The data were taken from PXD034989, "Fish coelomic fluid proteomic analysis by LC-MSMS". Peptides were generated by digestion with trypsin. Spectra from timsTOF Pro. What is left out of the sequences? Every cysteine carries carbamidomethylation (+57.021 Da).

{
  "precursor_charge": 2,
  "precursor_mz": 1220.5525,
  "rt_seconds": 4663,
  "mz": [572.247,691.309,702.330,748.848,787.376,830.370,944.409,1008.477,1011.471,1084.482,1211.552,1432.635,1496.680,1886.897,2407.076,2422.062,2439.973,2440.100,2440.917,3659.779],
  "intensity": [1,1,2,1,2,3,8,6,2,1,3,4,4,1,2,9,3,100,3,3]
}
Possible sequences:
1. CLGDAALENPPYMPPLESM[Oxidation]YR | tentative
Annotated peaks:
- y4, 572.247
- y11-H2O(2+), 691.309
- y12(2+), 748.848
- b8, 830.370
- b9, 944.409
- y8, 1008.477
- parent-H2O(2+), 1211.552
- b13, 1432.635
- y12, 1496.680
- parent, 2440.100